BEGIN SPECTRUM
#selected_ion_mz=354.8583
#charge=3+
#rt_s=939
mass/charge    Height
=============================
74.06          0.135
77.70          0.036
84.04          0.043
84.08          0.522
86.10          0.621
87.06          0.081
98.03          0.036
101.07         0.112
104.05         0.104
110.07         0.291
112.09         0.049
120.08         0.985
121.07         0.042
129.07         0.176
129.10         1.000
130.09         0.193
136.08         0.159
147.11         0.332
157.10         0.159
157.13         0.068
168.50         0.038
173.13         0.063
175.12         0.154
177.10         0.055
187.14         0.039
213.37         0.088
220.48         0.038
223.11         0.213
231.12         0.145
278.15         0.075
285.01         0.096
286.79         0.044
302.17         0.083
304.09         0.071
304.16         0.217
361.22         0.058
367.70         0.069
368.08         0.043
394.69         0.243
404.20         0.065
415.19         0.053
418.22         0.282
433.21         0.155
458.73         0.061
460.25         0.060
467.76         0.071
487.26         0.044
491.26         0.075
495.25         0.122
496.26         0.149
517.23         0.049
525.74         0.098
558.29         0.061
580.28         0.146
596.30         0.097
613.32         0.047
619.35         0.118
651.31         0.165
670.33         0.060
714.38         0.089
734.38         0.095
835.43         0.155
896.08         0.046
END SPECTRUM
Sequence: AGVTDKNVMK (0.99)
PTMs: none
Precursor mass error: -0.8 ppm
Bond coverage: 8 of 9
Annotation: {"147.11": "y1", "74.06": "y1^2", "278.15": "y2", "491.26": "y4", "619.35": "y5", "734.38": "y6", "367.70": "y6^2", "835.43": "y7", "418.22": "y7^2", "467.76": "y8^2", "496.26": "y9^2", "129.07": "b2", "458.73": "b9^2", "129.10": "y1-H2O", "130.09": "y1-NH3", "487.26": "y9-H2O^2", "101.07": "a2", "84.08": "Imm-K-NH3", "87.06": "Imm-N", "104.05": "Imm-M"}

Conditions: The sample comes from Maribacter sp. MAR_2009_72. Recorded for this sample: strain: MAR_2009_72 (DSM 29384); material: cells; medium: HaHa_100V with 0.3 g/L casamino acids; treatment: galactose; dose: 2 g/L; time: harvest at OD600 0.25. Digestion enzyme: trypsin. The instrument in this experiment was Q Exactive HF; ions were fragmented by HCD.